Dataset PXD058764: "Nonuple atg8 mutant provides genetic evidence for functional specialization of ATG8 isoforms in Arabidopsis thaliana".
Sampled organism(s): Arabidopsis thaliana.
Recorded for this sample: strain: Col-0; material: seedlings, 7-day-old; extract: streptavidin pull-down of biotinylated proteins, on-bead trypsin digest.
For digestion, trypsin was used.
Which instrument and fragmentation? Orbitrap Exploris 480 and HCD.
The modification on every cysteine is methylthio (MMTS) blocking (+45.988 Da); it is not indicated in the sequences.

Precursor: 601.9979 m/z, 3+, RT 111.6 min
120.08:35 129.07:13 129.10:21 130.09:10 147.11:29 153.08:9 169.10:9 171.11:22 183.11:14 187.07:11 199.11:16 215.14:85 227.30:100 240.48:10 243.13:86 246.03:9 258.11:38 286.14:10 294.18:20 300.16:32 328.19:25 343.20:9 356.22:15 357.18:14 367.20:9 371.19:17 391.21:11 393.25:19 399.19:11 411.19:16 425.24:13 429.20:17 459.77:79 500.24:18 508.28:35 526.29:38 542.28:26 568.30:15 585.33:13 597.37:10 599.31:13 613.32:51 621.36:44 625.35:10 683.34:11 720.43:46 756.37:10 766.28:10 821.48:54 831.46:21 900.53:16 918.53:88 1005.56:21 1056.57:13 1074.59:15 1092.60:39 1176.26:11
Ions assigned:
147.11,y1
294.18,y2
393.25,y3
508.28,y4
621.36,y5
720.43,y6
821.48,y7
918.53,y8
459.77,y8^2
1005.56,y9
1092.60,y10
243.13,b2
356.22,b3
542.28,b5
613.32,b6
129.10,y1-H2O
130.09,y1-NH3
900.53,y8-H2O
1074.59,y10-H2O
215.14,a2
585.33,a6
171.11,int. AV
187.07,int. AD
199.11,int. PT
258.11,int. ADA
286.14,int. DAV
300.16,int. LAD
328.19,int. VLD
357.18,int. ADAV
371.19,int. LADA
429.20,int. ELAD
526.29,int. PTVLD
625.35,int. PTVLDV
120.08,imm(F)
Candidate sequences:
#1 IELADAVSSPTVLDVFK, 99%
Modified residues: none
Calculated monoisotopic mass: 1802.9666 Da
Intensity explained: 75%
Bonds covered: 14 of 16
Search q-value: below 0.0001
Precursor neutral mass: 1802.972 Da
Order not shown by the fragments: I1-E2, A4-D5